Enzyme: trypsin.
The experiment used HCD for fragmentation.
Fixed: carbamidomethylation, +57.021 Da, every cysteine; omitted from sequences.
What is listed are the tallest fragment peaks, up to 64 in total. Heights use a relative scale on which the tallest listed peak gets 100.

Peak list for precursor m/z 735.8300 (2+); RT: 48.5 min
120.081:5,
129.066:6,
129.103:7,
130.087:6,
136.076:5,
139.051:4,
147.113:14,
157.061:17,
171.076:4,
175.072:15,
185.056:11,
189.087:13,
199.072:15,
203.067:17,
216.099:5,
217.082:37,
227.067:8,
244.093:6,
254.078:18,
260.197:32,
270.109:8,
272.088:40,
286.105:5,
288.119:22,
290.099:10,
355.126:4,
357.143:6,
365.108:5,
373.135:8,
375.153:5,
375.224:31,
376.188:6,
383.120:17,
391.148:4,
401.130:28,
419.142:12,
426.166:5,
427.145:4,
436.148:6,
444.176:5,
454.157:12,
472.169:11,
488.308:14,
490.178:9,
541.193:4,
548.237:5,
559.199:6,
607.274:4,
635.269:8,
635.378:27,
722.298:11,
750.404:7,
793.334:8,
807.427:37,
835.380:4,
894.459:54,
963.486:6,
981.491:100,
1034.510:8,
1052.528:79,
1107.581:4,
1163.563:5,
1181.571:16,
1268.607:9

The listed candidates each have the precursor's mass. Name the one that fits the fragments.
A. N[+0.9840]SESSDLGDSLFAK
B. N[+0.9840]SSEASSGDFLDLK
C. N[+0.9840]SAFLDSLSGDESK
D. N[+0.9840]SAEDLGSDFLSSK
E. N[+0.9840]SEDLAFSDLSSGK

N[+0.9840]SSEASSGDFLDLK, choice B. Matched b and y ion counts: 5 for A, 16 for B, 3 for C, 3 for D and 3 for E.

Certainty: 0.90
Explained peaks: 120.08: imm F | 129.10: y1-H2O | 130.09: y1-NH3 | 147.11: y1 | 175.07: a2 | 185.06: b2-H2O | 189.09: internal-SE-CO | 199.07: internal-SE-H2O | 203.07: b2 | 217.08: internal-SE | 260.20: y2 | 270.11: internal-SEA-H2O | 272.09: b3-H2O | 288.12: internal-SEA | 290.10: b3 | 375.15: internal-SSEA | 375.22: y3 | 376.19: internal-DFL | 391.15: a4 | 401.13: b4-H2O | 419.14: b4 | 472.17: b5-H2O | 488.31: y4 | 490.18: b5 | 559.20: b6-H2O | 635.38: y5 | 750.40: y6 | 807.43: y7 | 894.46: y8 | 963.49: y9-H2O | 981.49: y9 | 1034.51: y10-H2O | 1052.53: y10 | 1163.56: y11-H2O | 1181.57: y11 | 1268.61: y12